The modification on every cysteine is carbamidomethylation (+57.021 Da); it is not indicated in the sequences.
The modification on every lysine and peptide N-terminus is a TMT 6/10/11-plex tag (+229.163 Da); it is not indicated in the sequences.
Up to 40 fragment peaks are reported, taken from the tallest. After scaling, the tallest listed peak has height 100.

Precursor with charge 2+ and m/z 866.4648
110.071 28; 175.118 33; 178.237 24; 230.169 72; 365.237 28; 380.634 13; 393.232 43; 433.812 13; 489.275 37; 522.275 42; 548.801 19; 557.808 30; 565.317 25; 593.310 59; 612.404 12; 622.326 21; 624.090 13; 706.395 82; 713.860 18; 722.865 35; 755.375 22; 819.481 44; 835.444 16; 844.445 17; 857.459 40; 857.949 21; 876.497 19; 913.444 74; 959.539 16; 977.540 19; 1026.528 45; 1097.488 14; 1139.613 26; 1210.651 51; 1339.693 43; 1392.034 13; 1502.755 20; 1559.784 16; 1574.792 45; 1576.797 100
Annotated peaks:
* 706.395 = b4
* 913.444 = y8
* 230.169 = whole tag
* 593.310 = b3
* 1210.651 = y11
* 1026.528 = y9
* 819.481 = b5
* 393.232 = b1
* 1339.693 = y12
* 522.275 = b2
* 857.459 = prec-H2O^2
* 489.275 = y4
* 722.865 = b11^2
* 175.118 = y1
* 557.808 = b8^2
* 365.237 = a1
* 110.071 = immonium H
* 1139.613 = y10
* 565.317 = a3
* 755.375 = y6
* 857.949 = prec-NH3^2
* 622.326 = b9^2
* 548.801 = b8-H2O^2
* 977.540 = b7
* 876.497 = b6
* 713.860 = b11-H2O^2
* 959.539 = b7-H2O
Sequence: YEALIGTHESNIR 0.99
Modified residues: only the fixed ones; Molecular formula: C73[13C]4H123N20[15N]O24; Error: -0.2 ppm; Protein's organism: Felis catus; Neutral mass: 1730.915 Da; Residues the ladder does not order: S10-N11

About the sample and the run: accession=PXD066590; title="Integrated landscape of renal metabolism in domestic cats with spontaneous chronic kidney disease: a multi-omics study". Sample: Felis catus. Sample conditions: material: kidney cortex. The proteins had been digested by trypsin. For these measurements the instrument was Orbitrap Fusion Lumos.